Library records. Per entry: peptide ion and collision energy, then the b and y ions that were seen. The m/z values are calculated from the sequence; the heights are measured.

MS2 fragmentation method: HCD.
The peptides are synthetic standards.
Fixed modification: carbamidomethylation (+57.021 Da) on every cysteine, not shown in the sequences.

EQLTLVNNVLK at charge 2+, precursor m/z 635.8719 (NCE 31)
147.113 13 y1
258.108 61 b2
260.197 15 y2
359.265 6 y3
371.193 11 b3
400.255 2 y7^2
450.779 1 y8^2
472.240 3 b4
473.308 9 y4
585.324 1 b5
587.351 51 y5
686.420 89 y6
799.504 73 y7
900.551 100 y8
1013.635 64 y9

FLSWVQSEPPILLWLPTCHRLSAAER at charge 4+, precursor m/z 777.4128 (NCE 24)
175.119 14 y1
261.160 19 b2
348.192 8 b3
433.219 8 y11^3
532.940 3 y13^3
533.268 6 y5
534.271 11 b4
550.275 6 y9^2
570.635 3 y14^3
633.340 17 b5
649.325 100 y11^2
678.375 3 y17^3
705.867 28 y12^2
710.726 44 y18^3
761.398 14 b6
798.907 61 y13^2
802.453 3 y7
825.437 11 y21^3
848.430 6 b7
855.449 31 y14^2
858.460 6 y22^3
858.794 8 b21^3
911.991 11 y15^2
920.487 3 y23^3
968.533 8 y16^2
977.473 14 b8
1017.059 8 y17^2
1065.586 17 y18^2
1074.526 6 b9
1173.623 6 y20^2
1284.662 6 b11
1397.746 6 b12

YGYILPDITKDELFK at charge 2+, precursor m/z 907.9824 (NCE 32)
147.113 4 y1
221.092 11 b2
294.181 7 y2
384.155 80 b3
407.265 2 y3
497.239 24 b4
536.308 6 y4
554.798 1 y9^2
603.324 23 y10^2
610.324 4 b5
651.335 8 y5
659.866 10 y11^2
716.408 2 y12^2
779.430 6 y6
826.451 2 y14^2
880.477 9 y7
993.562 9 y8
1108.589 6 y9
1205.641 100 y10
1318.725 22 y11
1408.699 1 b12
1431.809 4 y12
1521.784 1 b13

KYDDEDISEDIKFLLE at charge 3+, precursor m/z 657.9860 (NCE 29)
148.060 100 y1
261.145 45 y2
292.166 2 b2
383.648 2 b6^2
407.193 4 b3
483.706 5 b8^2
521.297 2 y4
522.219 6 b4
605.741 2 b10^2
649.392 19 y5
651.262 7 b5
726.330 3 b12^2
762.476 9 y6
766.289 51 b6
783.383 3 y13^2
799.865 29 b13^2
856.407 33 b14^2
877.503 15 y7
879.373 33 b7
912.949 6 b15^2
966.405 8 b8
1006.546 6 y8
1093.578 7 y9
1095.448 3 b9
1210.475 11 b10
1323.559 8 b11

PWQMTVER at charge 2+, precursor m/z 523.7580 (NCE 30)
175.119 8 y1
284.139 44 b2
304.162 3 y2
403.230 4 y3
412.198 16 b3
475.232 4 y7^2
504.278 15 y4
543.238 1 b4
635.318 45 y5
763.377 100 y6
949.456 44 y7

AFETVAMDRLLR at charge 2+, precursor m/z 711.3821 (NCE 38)
175.119 100 y1
219.113 77 b2
288.203 7 y2
348.155 21 b3
401.287 22 y3
437.750 9 y7^2
449.203 16 b4
487.284 8 y8^2
537.808 31 y9^2
548.271 5 b5
557.388 28 y4
602.329 17 y10^2
619.309 4 b6
675.864 12 y11^2
874.493 14 y7
973.561 6 y8
1021.477 9 b9
1074.609 5 y9
1134.561 6 b10
1247.645 13 b11

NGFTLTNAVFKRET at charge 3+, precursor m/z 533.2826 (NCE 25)
120.066 5 y1
172.072 14 b2
319.140 19 b3
405.209 1 y3
420.188 2 b4
482.764 5 y8^2
533.288 86 y9^2
589.830 35 y10^2
640.354 100 y11^2
680.373 4 y5
713.888 30 y12^2
742.399 21 y13^2
779.441 3 y6
850.478 1 y7
1065.569 1 y9

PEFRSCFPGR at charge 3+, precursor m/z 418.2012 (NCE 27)
165.100 3 y3^2
175.119 6 y1
227.103 5 b2
232.140 2 y2
329.193 17 y3
389.171 4 b6^2
440.216 2 y7^2
462.705 1 b7^2
476.262 3 y4
513.751 70 y8^2
578.272 100 y9^2
636.292 1 y5
723.324 4 y6
777.335 3 b6

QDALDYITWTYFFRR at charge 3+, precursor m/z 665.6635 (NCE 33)
175.119 19 y1
244.093 10 b2
315.130 8 b3
394.714 2 y5^2
428.214 2 b4
445.238 5 y6^2
538.277 9 y7^2
588.801 32 y8^2
625.357 2 y4
645.343 33 y9^2
726.875 100 y10^2
784.388 99 y11^2
840.930 31 y12^2
876.449 49 y13^2
889.468 5 y6
933.962 21 y14^2
1176.595 2 y8

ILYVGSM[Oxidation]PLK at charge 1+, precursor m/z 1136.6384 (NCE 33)
147.113 12 y1
227.175 32 b2
260.197 7 y2
357.250 100 y3
390.239 58 b3
489.307 13 b4
504.285 22 y4
546.329 10 b5
591.317 13 y5
633.361 10 b6
648.339 37 y6
747.407 17 y7
780.396 12 b7
877.449 2 b8
910.470 16 y8
990.533 2 b9
1023.554 4 y9